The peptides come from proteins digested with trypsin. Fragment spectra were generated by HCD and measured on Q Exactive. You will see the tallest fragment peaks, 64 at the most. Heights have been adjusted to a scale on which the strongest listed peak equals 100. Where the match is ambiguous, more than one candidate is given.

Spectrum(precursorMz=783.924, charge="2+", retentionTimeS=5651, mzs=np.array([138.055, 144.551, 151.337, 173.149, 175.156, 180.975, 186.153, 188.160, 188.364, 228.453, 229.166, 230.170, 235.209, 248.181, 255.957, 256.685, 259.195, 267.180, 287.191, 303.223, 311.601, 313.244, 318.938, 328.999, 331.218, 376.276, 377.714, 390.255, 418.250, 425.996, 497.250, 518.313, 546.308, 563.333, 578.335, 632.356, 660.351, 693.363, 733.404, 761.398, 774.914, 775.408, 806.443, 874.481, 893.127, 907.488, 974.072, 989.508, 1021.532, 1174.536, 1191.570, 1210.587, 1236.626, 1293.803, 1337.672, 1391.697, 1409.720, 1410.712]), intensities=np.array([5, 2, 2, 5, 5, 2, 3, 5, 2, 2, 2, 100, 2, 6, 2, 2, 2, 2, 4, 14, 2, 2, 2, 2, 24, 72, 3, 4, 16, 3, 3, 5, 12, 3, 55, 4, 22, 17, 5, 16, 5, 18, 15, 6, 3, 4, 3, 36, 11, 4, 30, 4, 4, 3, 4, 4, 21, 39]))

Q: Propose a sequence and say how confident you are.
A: [+229.1629]-TSQNTLDSDK[+229.1629]
Estimated confidence: 99%

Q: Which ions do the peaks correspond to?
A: intact tag (230.17), a1+ (303.22), b1+ (331.22), y1+ (376.28), a2+ (390.26), b2+ (418.25), a3+ (518.31), b3+ (546.31), y3+ (578.34), a4+ (632.36), b4+ (660.35), y4+ (693.36), a5+ (733.40), b5+ (761.40), p-H2O++ (774.91), p-NH3++ (775.41), y5+ (806.44), b6+ (874.48), y6+ (907.49), b7+ (989.51), y7+ (1021.53), b9-NH3+ (1174.54), b9+ (1191.57), y9+ (1236.63)

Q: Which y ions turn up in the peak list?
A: y1, y3, y4, y5, y6, y7 and y9.

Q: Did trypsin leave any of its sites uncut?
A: None present.

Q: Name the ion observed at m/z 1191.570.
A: The m/z 1191.570 peak is b9+, meaning the first 9 residues (TSQNTLDSD), charge 1+.

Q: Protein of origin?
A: Triple functional domain protein (TRIO, O75962), residues 1644 to 1653.